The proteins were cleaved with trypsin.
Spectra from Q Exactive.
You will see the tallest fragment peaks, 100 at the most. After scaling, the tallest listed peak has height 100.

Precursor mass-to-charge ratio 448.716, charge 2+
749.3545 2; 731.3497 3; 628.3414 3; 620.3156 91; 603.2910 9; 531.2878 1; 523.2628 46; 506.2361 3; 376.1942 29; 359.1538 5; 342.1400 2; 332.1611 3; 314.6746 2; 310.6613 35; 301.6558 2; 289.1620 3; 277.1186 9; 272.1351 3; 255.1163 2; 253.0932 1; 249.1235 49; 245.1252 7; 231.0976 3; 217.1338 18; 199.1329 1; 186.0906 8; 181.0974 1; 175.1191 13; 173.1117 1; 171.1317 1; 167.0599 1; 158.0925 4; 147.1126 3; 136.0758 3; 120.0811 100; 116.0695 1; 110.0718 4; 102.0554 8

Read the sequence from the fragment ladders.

Since the precursor at m/z 448.716 has charge 2+, its neutral mass is 895.417 Da.

y ions read from the C-terminal end; the starting point is water plus a proton (19.018):
y1 175.1191: +156.1013 = R
y2 289.1620: +114.0429 = N
y3 376.1942: +87.0322 = S
y4 523.2628: +147.0686 = F
y5 620.3156: +97.0528 = P
y6 749.3545: +129.0389 = E
Last y ion to whole peptide (MH+): 147.07 = F

The peptide matched here is FEPFSNR; its mass is calculated as 895.419 Da.

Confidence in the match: confident, 99%
Interpreted peaks:
102.06	imm. E
120.08	imm. F
158.09	y1-NH3
175.12	y1
249.12	a2
272.14	y2-NH3
277.12	b2
289.16	y2
301.66	y5-H2O++
310.66	y5++
332.16	int. PFS
376.19	y3
506.24	y4-NH3
523.26	y4
603.29	y5-NH3
620.32	y5
731.35	y6-H2O
749.35	y6